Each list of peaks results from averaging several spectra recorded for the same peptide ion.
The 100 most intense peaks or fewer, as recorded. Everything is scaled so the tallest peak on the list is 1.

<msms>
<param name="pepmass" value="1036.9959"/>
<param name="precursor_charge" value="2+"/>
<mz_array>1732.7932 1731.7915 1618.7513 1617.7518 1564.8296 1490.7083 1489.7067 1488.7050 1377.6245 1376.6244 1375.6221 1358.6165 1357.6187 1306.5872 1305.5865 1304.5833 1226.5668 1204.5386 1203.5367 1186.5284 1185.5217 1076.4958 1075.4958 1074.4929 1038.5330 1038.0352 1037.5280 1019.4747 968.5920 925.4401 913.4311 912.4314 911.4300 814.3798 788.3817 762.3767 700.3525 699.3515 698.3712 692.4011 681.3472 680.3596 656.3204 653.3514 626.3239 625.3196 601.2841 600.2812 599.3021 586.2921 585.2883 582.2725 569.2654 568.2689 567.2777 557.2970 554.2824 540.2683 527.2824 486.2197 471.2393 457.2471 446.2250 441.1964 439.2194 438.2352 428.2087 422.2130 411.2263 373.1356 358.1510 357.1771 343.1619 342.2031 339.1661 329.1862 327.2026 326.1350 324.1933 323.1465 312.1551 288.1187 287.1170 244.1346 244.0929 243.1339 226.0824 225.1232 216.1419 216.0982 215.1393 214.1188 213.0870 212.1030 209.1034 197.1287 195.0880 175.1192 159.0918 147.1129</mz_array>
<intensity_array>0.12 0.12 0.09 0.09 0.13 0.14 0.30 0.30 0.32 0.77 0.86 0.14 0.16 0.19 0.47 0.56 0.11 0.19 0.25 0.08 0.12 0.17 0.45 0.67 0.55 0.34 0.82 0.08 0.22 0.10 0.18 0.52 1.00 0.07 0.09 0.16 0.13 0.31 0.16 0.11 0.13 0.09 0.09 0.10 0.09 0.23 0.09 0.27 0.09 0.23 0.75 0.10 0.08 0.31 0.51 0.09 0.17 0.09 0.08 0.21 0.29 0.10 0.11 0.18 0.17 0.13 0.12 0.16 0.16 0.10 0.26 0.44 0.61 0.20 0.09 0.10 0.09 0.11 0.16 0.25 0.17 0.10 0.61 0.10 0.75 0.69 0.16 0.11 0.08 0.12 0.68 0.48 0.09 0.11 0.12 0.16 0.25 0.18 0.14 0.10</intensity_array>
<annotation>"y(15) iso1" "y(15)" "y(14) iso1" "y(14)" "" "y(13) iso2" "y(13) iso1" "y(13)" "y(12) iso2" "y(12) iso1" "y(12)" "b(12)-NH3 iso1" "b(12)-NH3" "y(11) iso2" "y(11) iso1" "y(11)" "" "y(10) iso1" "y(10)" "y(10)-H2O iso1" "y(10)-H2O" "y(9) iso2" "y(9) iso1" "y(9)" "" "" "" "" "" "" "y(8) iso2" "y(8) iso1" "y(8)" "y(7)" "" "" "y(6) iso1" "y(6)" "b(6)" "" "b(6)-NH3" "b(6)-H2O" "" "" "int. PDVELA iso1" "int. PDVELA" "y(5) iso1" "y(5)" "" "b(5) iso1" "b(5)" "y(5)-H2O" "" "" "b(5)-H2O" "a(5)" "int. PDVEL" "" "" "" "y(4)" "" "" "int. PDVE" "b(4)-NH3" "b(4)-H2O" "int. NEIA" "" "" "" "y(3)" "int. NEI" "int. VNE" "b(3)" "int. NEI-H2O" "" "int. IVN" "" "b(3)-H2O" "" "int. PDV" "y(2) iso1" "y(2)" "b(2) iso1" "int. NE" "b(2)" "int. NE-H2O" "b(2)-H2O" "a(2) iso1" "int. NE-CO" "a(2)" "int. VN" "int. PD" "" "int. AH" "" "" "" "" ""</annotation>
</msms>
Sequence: EIVNEIATEYPDVELAHM
Posterior probability: 0.99
Close rivals: -
Mods: none; Elemental formula: C91H141N21O32S; Matched intensity: 76%; Bonds covered: 15 of 17; Protein's organism: Escherichia coli

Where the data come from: Taxonomy: Escherichia coli. The fragments were produced by HCD.